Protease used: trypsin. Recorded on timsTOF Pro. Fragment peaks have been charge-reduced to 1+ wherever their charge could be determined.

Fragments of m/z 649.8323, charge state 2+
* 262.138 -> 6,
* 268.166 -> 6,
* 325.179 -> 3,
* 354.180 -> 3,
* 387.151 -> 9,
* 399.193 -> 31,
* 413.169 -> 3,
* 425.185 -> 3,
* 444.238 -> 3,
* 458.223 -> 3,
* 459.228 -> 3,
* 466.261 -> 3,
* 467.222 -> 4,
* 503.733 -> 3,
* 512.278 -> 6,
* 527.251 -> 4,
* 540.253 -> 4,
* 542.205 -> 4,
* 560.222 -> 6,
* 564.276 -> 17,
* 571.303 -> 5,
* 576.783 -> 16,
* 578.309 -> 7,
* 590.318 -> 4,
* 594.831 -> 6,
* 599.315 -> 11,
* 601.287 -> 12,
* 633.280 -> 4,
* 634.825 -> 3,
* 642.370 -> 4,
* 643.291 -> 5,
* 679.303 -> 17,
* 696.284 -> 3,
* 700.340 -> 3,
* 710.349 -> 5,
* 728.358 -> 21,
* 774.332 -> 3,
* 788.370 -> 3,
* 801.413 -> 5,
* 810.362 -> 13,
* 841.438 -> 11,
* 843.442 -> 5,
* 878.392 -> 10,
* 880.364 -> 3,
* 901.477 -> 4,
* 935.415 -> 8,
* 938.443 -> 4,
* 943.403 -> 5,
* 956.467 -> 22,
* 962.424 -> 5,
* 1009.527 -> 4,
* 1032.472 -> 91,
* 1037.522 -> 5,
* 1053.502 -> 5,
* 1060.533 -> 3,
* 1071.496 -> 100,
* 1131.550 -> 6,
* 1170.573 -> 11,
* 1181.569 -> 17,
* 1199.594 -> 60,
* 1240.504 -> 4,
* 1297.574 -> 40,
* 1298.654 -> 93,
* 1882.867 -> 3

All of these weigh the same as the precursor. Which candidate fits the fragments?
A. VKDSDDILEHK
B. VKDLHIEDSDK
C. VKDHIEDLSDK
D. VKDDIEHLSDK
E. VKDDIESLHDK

E. Number of matched b and y ions: 4 for A, 6 for B, 6 for C, 12 for D and 14 for E.

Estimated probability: 0.99
Peak labels:
y2 262.138
y3 399.193
b4 458.223
int ESLH 467.222
y4 512.278
y9-H2O(2+) 527.251
b5 571.303
b10(2+) 576.783
y5 599.315
b6 700.340
y6-H2O 710.349
y6 728.358
y7 841.438
y8-H2O 938.443
y8 956.467
a9 1009.527
b9 1037.522
y9-H2O 1053.502
y9 1071.496
y10-H2O 1181.569
y10 1199.594
p 1298.654